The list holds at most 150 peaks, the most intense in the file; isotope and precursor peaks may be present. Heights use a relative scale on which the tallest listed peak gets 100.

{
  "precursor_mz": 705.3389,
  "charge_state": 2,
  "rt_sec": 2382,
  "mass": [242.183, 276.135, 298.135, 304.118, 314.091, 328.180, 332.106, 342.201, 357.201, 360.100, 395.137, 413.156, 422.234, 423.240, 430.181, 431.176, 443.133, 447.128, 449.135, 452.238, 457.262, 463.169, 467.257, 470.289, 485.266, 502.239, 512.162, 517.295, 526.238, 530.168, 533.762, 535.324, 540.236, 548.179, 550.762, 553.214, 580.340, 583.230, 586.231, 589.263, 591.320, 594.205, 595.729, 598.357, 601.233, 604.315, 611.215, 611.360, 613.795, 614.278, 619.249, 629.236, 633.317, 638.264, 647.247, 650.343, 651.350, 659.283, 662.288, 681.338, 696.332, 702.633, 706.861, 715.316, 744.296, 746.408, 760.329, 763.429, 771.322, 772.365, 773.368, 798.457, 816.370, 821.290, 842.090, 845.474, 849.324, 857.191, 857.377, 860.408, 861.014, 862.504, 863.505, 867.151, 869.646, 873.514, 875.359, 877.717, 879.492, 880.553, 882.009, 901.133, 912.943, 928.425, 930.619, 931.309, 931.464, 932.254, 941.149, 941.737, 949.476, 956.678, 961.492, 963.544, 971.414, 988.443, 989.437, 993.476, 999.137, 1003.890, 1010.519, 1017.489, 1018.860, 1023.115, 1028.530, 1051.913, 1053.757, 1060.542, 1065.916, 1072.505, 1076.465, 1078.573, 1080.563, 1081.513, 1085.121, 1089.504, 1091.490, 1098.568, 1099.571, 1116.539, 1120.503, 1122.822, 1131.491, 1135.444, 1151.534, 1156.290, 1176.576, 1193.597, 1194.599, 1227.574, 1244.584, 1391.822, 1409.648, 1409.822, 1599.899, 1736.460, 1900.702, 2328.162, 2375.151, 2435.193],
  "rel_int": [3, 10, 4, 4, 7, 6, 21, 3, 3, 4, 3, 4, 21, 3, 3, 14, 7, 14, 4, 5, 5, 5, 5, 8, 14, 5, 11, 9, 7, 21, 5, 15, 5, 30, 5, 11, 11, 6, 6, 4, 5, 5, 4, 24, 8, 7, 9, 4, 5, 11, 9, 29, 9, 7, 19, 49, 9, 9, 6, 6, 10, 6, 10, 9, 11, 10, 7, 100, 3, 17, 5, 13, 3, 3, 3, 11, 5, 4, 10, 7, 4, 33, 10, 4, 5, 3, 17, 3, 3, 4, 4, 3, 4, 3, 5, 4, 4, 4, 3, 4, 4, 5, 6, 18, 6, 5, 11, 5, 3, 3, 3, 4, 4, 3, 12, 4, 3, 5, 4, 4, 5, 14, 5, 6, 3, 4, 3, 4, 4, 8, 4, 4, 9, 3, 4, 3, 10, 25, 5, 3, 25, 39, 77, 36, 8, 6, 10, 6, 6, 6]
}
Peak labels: 242.18 (LK internal), 276.14 (y2-H2O), 304.12 (a3), 314.09 (b3-H2O), 328.18 (VLD internal), 332.11 (b3), 342.20 (LDL internal), 360.10 (EDD internal), 422.23 (y3), 423.24 (y3 isotope), 431.18 (DDTV internal), 447.13 (b4), 470.29 (LDLK internal), 485.27 (DLKQ internal), 530.17 (b5-H2O), 535.32 (y4), 548.18 (b5), 613.80 (b11-H2O^2), 614.28 (b11-NH3^2), 619.25 (a6), 629.24 (b6-H2O), 633.32 (y5-NH3), 647.25 (b6), 650.34 (y5), 651.35 (y5 isotope), 696.33 (parent-H2O^2), 746.41 (y6-NH3), 760.33 (b7), 763.43 (y6), 845.47 (y7-NH3), 862.50 (y7), 863.51 (y7 isotope), 875.36 (b8), 963.54 (y8), 988.44 (b9), 1060.54 (y9-H2O), 1078.57 (y9), 1116.54 (b10), 1176.58 (y10-NH3), 1193.60 (y10), 1194.60 (y10 isotope), 1227.57 (b11-NH3), 1244.58 (b11)
Peptide: SEDDTVLDLKQF
Match confidence: 0.99
Mods: none; Chemical formula: C61H96N14O24; Theoretical neutral mass: 1408.6722 Da; Precursor error: -6.3 ppm; Intensity explained: 47%; Bond coverage: 10 of 11; Protein: Ubiquitin-like domain-containing CTD phosphatase 1 (UBLCP1, Q8WVY7); Location: 20-31; Protein's organism: Homo sapiens; Measured neutral mass: 1408.663 Da; Order taken from the database: S1-E2

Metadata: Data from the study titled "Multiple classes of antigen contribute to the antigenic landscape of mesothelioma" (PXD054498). Sample from Homo sapiens. Conditions of this sample: material: pleural effusion cells; clinical group: epithelioid malignant pleural mesothelioma; extract: HLA class I peptides (W6/32 immunoprecipitation). The peptides were measured without protease digestion. The experiment used Bruker Daltonics timsTOF series as its mass spectrometer.